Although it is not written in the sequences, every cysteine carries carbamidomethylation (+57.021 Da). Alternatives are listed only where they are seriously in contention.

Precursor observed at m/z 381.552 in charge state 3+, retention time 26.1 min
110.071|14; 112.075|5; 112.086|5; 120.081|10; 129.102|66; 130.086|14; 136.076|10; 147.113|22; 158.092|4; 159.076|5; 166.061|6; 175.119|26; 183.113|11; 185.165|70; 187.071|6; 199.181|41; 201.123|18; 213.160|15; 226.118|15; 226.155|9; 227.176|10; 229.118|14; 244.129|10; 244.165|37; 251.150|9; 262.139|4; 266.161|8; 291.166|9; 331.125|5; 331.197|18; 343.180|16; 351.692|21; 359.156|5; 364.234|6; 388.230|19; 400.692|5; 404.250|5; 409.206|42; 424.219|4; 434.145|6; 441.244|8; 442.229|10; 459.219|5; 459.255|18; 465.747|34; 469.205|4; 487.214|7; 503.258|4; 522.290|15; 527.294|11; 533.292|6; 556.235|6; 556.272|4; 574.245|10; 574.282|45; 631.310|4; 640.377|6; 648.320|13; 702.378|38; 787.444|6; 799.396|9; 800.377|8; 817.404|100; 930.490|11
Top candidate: VLIDKDQSPK, almost certain, 99%
Mods: none | Molecular formula: C50H87N13O17 | Theoretical neutral mass: 1141.6343 Da | Matched intensity: 74% | Source protein: 3-hydroxyisobutyryl-CoA hydrolase, mitochondrial (HIBCH, Q6NVY1) | Residues: 349-358 | Taxon: Homo sapiens | Measured neutral mass: 1141.634 Da | Order not fixed by the main ion series: none
Fragment assignments:
y7: 817.40
a2: 185.17
y1-H2O: 129.10
y5: 574.28
y7(2+): 409.21
internal-LI-CO: 199.18
y6: 702.38
y2: 244.17
y8(2+): 465.75
y1: 147.11
y6(2+): 351.69
y4: 459.26
internal-ID-CO: 201.12
y3: 331.20
y6-NH3(2+): 343.18
y9(2+): 522.29
b2: 213.16
y1-NH3: 130.09
internal-ID: 229.12
y8: 930.49
internal-LI: 227.18
y4-NH3: 442.23
internal-DK: 244.13
y7-H2O: 799.40
y2-H2O: 226.16
y7-NH3: 800.38
y4-H2O: 441.24
internal-DKDQ: 487.21
internal-DQS: 331.13
y7-NH3(2+): 400.69
internal-DKD: 359.16
internal-KDQS: 459.22
y5-H2O: 556.27

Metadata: Sample organism: Homo sapiens. Recorded for this sample: clinical group: histologically normal; time: adult; material: frontal cortex; extract: basic reversed-phase peptide fractionation; method: basic reversed-phase fractionation, LTQ Orbitrap Elite; fraction: 12. The data were collected using HCD fragmentation.